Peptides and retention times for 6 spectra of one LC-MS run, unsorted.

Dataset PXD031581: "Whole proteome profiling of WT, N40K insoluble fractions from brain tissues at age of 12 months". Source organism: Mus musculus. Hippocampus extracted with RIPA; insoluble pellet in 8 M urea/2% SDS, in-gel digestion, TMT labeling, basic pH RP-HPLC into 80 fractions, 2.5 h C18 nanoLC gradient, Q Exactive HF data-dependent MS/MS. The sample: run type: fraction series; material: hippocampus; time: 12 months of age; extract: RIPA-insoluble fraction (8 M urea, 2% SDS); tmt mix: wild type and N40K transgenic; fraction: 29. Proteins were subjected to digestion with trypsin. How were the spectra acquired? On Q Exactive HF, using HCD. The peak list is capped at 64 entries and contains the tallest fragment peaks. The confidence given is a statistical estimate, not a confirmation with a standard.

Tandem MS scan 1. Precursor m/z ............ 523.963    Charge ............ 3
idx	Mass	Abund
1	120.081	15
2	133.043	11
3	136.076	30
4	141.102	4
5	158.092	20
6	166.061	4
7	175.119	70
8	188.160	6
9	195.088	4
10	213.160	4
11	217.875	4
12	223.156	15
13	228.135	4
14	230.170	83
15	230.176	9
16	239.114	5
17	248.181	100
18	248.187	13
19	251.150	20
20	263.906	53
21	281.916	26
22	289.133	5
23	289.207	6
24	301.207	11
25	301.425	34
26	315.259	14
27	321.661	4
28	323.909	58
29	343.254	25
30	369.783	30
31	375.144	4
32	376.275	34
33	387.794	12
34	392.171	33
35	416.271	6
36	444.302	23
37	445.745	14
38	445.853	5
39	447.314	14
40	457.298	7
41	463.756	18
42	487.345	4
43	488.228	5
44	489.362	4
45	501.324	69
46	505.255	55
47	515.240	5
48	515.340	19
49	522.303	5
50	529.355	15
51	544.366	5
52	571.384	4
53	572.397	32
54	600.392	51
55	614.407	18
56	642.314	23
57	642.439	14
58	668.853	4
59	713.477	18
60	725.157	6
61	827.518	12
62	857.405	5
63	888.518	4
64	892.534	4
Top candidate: [+229.1629]-LTGVLNTHLGC[+57.0215]R
Assignment confidence: 0.99
Lower-ranked matches: none
Explained peaks: 133.043: immonium C(cam) | 158.092: y1-NH3 | 175.119: y1 | 230.170: intact tag | 315.259: a1 | 321.661: y5^2 | 343.254: b1 | 375.144: y3-NH3 | 392.171: y3 | 444.302: b2 | 488.228: y4-NH3 | 501.324: b3 | 505.255: y4 | 572.397: a4 | 600.392: b4 | 642.314: y5 | 713.477: b5 | 827.518: b6 | 857.405: y7
RT (min): 56.7

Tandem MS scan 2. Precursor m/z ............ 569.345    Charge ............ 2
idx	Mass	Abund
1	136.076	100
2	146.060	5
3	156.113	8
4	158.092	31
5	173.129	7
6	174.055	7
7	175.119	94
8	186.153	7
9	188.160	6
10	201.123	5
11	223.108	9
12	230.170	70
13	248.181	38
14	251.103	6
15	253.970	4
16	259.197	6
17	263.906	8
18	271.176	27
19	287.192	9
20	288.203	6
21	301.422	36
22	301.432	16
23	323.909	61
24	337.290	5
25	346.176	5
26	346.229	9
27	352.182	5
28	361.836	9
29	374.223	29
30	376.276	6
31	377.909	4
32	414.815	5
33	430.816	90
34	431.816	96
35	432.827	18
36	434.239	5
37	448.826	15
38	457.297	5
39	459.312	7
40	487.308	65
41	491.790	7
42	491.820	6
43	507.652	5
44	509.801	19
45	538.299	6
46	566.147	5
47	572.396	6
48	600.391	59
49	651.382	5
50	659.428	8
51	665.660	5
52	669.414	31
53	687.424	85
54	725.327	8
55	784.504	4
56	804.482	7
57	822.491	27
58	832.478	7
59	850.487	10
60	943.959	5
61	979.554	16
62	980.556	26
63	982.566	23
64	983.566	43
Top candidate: [+229.1629]-GSILSYLR
Assignment confidence: 0.99
Lower-ranked matches: none
Explained peaks: 136.076: immonium Y | 158.092: y1-NH3 | 173.129: SI-CO internal | 175.119: y1 | 201.123: SI internal | 223.108: SY-CO internal | 230.170: intact tag | 251.103: SY internal | 259.197: a1 | 271.176: y2-NH3 | 287.192: b1 | 288.203: y2 | 346.229: a2 | 374.223: b2 | 434.239: y3-NH3 | 459.312: a3 | 487.308: b3 | 538.299: y4 | 572.396: a4 | 600.391: b4 | 651.382: y5 | 659.428: a5 | 669.414: b5-H2O | 687.424: b5 | 822.491: a6 | 832.478: b6-H2O | 850.487: b6
RT (min): 80.7

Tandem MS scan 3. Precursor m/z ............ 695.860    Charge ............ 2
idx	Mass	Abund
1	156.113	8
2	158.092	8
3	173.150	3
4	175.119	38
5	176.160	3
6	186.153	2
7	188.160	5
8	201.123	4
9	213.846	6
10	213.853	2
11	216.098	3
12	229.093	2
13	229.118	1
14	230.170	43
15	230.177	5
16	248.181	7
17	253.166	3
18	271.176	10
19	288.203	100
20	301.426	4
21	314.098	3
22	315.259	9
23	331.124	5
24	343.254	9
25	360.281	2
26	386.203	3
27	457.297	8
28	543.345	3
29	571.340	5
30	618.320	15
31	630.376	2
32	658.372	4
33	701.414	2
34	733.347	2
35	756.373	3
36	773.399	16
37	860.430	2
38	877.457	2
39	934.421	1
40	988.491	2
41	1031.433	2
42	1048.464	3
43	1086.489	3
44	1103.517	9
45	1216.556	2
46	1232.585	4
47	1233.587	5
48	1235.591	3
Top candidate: [+229.1629]-LNNSDSQDIR
Assignment confidence: 0.99
Lower-ranked matches: none
Explained peaks: 158.092: y1-NH3 | 175.119: y1 | 201.123: DI-CO internal | 216.098: SQ internal | 229.093: NN internal | 229.118: DI internal | 230.170: intact tag | 271.176: y2-NH3 | 288.203: y2 | 315.259: a1 | 331.124: DSQ internal | 343.254: b1 | 386.203: y3-NH3 | 457.297: b2 | 543.345: a3 | 571.340: b3 | 618.320: y5 | 630.376: a4 | 658.372: b4 | 733.347: y6 | 756.373: b5-NH3 | 773.399: b5 | 860.430: b6 | 934.421: y8 | 988.491: b7 | 1031.433: y9-NH3 | 1048.464: y9 | 1086.489: b8-NH3 | 1103.517: b8
RT (min): 23.8

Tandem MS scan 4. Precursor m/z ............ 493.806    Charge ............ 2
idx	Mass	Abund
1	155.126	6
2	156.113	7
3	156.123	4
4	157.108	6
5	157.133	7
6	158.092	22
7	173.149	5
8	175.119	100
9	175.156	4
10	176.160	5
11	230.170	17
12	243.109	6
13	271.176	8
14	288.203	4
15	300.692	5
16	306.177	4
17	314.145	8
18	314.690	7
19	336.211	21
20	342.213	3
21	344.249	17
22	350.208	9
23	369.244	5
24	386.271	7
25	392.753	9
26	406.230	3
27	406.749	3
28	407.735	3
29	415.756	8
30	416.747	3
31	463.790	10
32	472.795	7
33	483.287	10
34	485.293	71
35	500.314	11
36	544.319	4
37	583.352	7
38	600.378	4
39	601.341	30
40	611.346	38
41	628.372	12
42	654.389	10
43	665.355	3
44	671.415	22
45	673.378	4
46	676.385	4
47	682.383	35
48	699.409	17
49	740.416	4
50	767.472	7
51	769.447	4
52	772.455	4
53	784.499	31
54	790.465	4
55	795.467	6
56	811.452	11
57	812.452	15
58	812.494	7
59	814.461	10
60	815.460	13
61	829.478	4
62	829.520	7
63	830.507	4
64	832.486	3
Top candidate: [+229.1629]-RGGQALR
Assignment confidence: 0.99
Lower-ranked matches: none
Explained peaks: 157.108: y1-H2O | 158.092: y1-NH3 | 175.119: y1 | 230.170: intact tag | 243.109: GGQ internal | 271.176: y2-NH3 | 288.203: y2 | 306.177: b4-NH3^2 | 314.145: GGQA internal | 314.690: b4^2 | 342.213: y3-NH3 | 350.208: b5^2 | 386.271: b1 | 406.749: b6^2 | 483.287: b3-NH3 | 485.293: prec-NH3^2 | 500.314: b3 | 544.319: y5 | 600.378: a4 | 601.341: y6 | 611.346: b4-NH3 | 628.372: b4 | 671.415: a5 | 682.383: b5-NH3 | 699.409: b5 | 784.499: a6 | 795.467: b6-NH3 | 812.494: b6
RT (min): 13.7

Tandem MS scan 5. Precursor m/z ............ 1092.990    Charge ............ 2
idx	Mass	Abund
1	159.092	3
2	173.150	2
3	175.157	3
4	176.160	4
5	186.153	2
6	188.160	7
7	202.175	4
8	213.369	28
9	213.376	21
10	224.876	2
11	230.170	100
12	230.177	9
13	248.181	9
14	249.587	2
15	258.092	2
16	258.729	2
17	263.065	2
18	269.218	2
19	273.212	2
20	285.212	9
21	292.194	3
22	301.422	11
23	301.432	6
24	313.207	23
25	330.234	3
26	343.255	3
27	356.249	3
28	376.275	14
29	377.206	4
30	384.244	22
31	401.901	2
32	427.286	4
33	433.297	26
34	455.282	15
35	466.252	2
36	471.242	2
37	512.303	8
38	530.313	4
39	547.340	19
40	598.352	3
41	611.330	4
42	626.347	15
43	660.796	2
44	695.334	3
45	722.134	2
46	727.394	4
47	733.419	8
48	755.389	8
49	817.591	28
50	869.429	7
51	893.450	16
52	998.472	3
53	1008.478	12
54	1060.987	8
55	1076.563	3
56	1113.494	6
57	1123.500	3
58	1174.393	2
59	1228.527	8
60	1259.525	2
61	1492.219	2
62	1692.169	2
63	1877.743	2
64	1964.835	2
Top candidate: [+229.1629]-M[+15.9949]AAGNENEDDC[+57.0215]WNGK[+229.1629]
Assignment confidence: 0.99
Lower-ranked matches: none
Explained peaks: 159.092: immonium W | 230.170: intact tag | 376.275: y1 | 377.206: b1 | 384.244: b2-CH4SO | 433.297: y2 | 455.282: b3-CH4SO | 512.303: b4-CH4SO | 530.313: y3-NH3 | 547.340: y3 | 626.347: b5-CH4SO | 733.419: y4 | 755.389: b6-CH4SO | 869.429: b7-CH4SO | 893.450: y5 | 998.472: b8-CH4SO | 1008.478: y6 | 1060.987: prec-CH4SO^2 | 1113.494: b9-CH4SO | 1123.500: y7 | 1228.527: b10-CH4SO
RT (min): 30.9

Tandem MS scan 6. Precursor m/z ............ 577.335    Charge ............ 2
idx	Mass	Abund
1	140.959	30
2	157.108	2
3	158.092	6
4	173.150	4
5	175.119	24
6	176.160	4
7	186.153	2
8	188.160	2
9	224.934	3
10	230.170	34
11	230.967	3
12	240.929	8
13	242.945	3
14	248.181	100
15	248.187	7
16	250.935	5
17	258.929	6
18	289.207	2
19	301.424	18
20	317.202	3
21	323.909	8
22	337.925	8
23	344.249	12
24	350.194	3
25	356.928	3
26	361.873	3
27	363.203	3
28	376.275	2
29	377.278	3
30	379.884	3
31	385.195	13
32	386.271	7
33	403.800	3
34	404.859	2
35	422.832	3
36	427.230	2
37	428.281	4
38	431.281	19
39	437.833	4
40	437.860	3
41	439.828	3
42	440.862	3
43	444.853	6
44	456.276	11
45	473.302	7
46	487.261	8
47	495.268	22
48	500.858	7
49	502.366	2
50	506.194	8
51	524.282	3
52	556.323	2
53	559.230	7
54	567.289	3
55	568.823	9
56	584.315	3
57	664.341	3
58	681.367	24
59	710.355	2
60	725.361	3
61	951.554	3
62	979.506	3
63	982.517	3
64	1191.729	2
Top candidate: [+229.1629]-SRPPPAGSR
Assignment confidence: 0.99
Lower-ranked matches: none
Explained peaks: 157.108: y1-H2O | 158.092: y1-NH3 | 175.119: y1 | 230.170: intact tag | 289.207: a1 | 317.202: b1 | 456.276: b2-NH3 | 473.302: b2 | 487.261: y5 | 567.289: y6-NH3 | 568.823: prec-NH3^2 | 584.315: y6 | 664.341: y7-NH3 | 681.367: y7
RT (min): 13.6